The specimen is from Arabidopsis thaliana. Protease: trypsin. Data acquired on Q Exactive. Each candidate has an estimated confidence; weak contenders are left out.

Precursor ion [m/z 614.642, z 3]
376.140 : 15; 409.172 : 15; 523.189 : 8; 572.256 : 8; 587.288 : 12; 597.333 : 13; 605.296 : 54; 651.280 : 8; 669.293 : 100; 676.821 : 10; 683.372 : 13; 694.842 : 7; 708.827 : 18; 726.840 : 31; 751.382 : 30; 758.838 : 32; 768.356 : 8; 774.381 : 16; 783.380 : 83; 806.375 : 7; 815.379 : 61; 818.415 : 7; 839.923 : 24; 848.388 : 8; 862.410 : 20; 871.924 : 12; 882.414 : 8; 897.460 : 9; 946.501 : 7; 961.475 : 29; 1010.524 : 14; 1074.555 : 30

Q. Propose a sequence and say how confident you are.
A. VLLTM[Oxidation]EEKNVPYDM[Oxidation]K
Assignment confidence: 0.99

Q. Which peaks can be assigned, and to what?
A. y(3) 409.172, internal PYDM[Oxidation] 523.189, y(5)-64 605.296, y(5)-18 651.280, y(5) 669.293, y(12)-64^2 726.840, y(12)^2 758.838, y(6) 768.356, y(13)-64^2 783.380, y(13)-18^2 806.375, y(13)^2 815.379, y(14)-64^2 839.923, y(14)^2 871.924, y(7) 882.414, y(8)-64 946.501, b(9) 1074.555

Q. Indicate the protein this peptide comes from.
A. Glutathione S-transferase DHAR3, chloroplastic (DHAR3, Q8LE52), residues 72 to 86 (not unique: other genes encoding it, 1).